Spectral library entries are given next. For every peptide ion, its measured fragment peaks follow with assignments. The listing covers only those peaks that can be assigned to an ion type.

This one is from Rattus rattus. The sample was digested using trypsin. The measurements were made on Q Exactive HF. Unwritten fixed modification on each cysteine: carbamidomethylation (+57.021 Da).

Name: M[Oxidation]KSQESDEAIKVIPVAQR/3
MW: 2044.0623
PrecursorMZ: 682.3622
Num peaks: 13
175.118 13 y1
212.139 15 b2-CH4SO
341.256 8 int IKV
374.215 8 y3
455.798 6 y8++
553.310 7 y5-NH3
570.335 100 y5
612.380 6 y11++
782.490 32 y7
885.476 8 y16++
910.583 32 y8
1023.665 14 y9
1094.713 8 y10
Estimated confidence: secure

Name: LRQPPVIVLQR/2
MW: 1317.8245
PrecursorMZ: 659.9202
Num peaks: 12
101.071 30 imm. Q
112.087 26 imm. R-NH3
158.092 19 y1-NH3
175.119 100 y1
253.166 74 b2-NH3
270.192 33 b2
286.152 19 y2-NH3
398.252 32 b3
461.298 30 y8++
804.514 16 b7
824.529 42 y7
921.589 71 y8
Estimated confidence: secure

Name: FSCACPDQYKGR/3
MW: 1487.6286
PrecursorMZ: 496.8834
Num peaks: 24
120.081 100 imm. F
133.043 20 imm. C(cam)
136.076 5 imm. Y
158.093 3 y1-NH3
175.119 6 y1
204.080 13 int CA-CO
207.112 16 a2
213.086 3 int PD
232.074 10 int CA
232.141 6 y2
248.069 7 int SC
319.109 4 int SCA
341.145 4 int PDQ
360.237 5 y3
383.696 4 y6++
392.105 7 int CAC
432.220 12 y7++
523.296 7 y4
634.331 6 y5-NH3
651.356 15 y5
766.379 7 y6
846.401 5 y7-NH3
863.437 30 y7
1023.453 4 y8
Estimated confidence: secure

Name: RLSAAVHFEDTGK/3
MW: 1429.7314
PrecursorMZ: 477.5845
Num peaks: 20
102.055 5 imm. E
110.072 100 imm. H
120.081 28 imm. F
129.102 62 y1-H2O
130.086 27 y1-NH3
147.113 16 y1
159.076 5 int SA
204.134 9 y2
257.140 7 int HF-CO
285.134 6 int HF
305.182 15 y3
368.218 21 b7++
428.261 9 b4
471.304 12 a5
499.298 24 b5
549.255 4 y5
570.372 35 a6
598.368 42 b6
696.317 9 y6
735.420 6 b7
Estimated confidence: secure